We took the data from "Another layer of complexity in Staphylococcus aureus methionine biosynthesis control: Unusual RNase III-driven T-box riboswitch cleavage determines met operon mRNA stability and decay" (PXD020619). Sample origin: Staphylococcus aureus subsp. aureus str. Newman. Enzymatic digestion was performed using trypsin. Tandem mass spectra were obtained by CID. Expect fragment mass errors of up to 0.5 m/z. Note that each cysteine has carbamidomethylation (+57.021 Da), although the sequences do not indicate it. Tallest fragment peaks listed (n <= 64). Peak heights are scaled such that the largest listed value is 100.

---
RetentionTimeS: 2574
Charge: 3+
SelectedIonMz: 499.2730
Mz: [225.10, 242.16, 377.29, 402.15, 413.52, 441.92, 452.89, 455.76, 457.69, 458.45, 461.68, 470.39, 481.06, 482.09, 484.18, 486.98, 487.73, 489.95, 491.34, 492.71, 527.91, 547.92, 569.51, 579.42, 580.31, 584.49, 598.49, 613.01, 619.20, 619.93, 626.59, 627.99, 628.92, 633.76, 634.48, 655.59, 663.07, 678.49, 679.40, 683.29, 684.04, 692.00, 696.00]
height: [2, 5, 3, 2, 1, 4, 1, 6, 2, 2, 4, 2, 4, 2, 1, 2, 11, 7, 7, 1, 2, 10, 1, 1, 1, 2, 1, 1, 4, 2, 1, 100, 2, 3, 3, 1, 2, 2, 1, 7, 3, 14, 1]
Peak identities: y6²⁺ 377.29; y7²⁺ +E 441.92; y8²⁺ +V 491.34; y9²⁺ +I 547.92; y10²⁺ +C 627.99; y11²⁺ +Q 692.00; b2 +IQ 242.16; b3 +C 402.15; b2-NH3 225.10
Best match: IQCIVEAEHLKR (0.99)
Mods: only the fixed ones
Formula: C64H110N20O19S
Calculated mass: 1494.7977 Da
Share of listed intensity explained: 62%
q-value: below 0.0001
Source protein: Guanylate kinase (gmk, P65219)
Measured neutral mass: 1494.797 Da